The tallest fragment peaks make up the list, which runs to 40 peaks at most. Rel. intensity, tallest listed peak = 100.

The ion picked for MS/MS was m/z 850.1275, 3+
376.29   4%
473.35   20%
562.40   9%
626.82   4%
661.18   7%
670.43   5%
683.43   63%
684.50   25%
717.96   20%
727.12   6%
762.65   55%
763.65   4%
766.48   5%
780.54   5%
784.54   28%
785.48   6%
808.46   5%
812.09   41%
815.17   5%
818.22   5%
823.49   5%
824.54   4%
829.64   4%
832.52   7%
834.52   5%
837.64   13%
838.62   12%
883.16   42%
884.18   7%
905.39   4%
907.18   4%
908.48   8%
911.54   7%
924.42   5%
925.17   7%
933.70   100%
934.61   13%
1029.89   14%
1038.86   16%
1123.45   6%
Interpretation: [TMT6plex]-RGTDEC[Trioxidation]AIESIAVAATPIPK[TMT6plex]
Confidence in the match: 75%
Other possibilities: another sequence or form, 25%
Measured neutral mass: 2547.361 Da
Annotation:
376.29,y1
473.35,y2
562.40,b8++
626.82,b9++
670.43,b10++
683.43,y4
684.50,y4 iso1
717.96,b11-H2O++
727.12,b11++
762.65,b12++
766.48,y5-H2O
784.54,y5
785.48,y5 iso1
812.09,b13++
837.64,y6-H2O
883.16,b15++
908.48,y7-H2O
933.70,b16++
1029.89,b18-H2O++ or b18-NH3++
1038.86,b18++
1123.45,b8

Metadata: The analysed material came from Homo sapiens. Experimental condition: fraction: 2. Proteins were digested with trypsin. The instrument was Orbitrap Fusion Lumos, and the fragmentation method was CID. MS2 resolution: low (0.5 m/z tolerance).